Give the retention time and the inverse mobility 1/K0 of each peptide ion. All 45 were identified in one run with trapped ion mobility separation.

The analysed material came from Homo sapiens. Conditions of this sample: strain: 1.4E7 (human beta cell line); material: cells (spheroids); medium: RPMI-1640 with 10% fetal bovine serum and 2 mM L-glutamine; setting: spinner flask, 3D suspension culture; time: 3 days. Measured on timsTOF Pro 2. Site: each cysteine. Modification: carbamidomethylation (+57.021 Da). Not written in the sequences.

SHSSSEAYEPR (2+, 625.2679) RT 5.7 min; 1/K0 = 0.894
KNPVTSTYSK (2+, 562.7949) RT 6.3 min; 1/K0 = 0.858
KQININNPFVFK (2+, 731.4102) RT 29.2 min; 1/K0 = 1.021
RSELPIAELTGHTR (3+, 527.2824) RT 22.1 min; 1/K0 = 0.850
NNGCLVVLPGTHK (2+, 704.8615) RT 19.6 min; 1/K0 = 1.004
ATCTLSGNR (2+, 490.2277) RT 5.9 min; 1/K0 = 0.808
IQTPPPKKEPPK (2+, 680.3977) RT 6.4 min; 1/K0 = 0.966
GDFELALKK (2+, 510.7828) RT 19.4 min; 1/K0 = 0.836
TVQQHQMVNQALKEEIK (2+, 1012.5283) RT 15.8 min; 1/K0 = 1.229
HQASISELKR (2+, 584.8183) RT 7.2 min; 1/K0 = 0.911
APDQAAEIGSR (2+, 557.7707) RT 9.1 min; 1/K0 = 0.850
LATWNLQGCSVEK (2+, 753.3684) RT 24.9 min; 1/K0 = 0.998
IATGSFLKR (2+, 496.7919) RT 14.5 min; 1/K0 = 0.867
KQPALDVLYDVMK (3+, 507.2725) RT 34.8 min; 1/K0 = 0.789
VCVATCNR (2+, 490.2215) RT 6.6 min; 1/K0 = 0.787
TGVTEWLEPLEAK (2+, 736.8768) RT 36.6 min; 1/K0 = 1.033
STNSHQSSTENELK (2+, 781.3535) RT 5.1 min; 1/K0 = 0.990
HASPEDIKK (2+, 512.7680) RT 4.7 min; 1/K0 = 0.804
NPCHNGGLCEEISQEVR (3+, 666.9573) RT 20.0 min; 1/K0 = 0.843
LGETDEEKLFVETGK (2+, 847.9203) RT 23.7 min; 1/K0 = 1.083
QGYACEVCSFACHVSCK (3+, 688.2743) RT 23.9 min; 1/K0 = 0.939
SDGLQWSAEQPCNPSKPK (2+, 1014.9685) RT 17.1 min; 1/K0 = 1.157
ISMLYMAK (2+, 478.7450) RT 25.5 min; 1/K0 = 0.799
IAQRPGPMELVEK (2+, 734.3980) RT 18.5 min; 1/K0 = 1.014
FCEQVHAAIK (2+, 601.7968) RT 11.8 min; 1/K0 = 0.914
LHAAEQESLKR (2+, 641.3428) RT 5.9 min; 1/K0 = 0.942
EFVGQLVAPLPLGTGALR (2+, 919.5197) RT 40.5 min; 1/K0 = 1.126
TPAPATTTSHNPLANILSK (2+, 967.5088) RT 29.2 min; 1/K0 = 1.236
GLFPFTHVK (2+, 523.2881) RT 27.5 min; 1/K0 = 0.866
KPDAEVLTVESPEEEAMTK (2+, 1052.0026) RT 22.7 min; 1/K0 = 1.203
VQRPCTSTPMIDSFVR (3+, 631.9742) RT 26.7 min; 1/K0 = 0.840
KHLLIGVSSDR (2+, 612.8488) RT 11.1 min; 1/K0 = 0.938
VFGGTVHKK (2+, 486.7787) RT 4.6 min; 1/K0 = 0.825
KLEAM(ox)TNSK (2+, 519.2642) RT 3.9 min; 1/K0 = 0.807
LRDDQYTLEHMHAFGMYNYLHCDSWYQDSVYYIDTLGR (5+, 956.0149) RT 39.9 min; 1/K0 = 1.101
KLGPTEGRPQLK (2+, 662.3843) RT 8.0 min; 1/K0 = 0.950
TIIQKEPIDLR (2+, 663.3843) RT 19.4 min; 1/K0 = 0.973
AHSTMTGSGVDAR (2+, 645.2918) RT 5.8 min; 1/K0 = 0.926
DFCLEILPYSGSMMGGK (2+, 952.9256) RT 41.6 min; 1/K0 = 1.150
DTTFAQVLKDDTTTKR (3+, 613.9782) RT 24.0 min; 1/K0 = 0.862
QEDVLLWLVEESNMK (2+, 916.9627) RT 35.9 min; 1/K0 = 1.214
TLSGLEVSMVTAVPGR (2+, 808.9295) RT 33.7 min; 1/K0 = 1.135
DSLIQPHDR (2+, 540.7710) RT 9.8 min; 1/K0 = 0.855
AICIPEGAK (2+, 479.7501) RT 16.2 min; 1/K0 = 0.768
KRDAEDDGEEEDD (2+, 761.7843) RT 4.2 min; 1/K0 = 0.932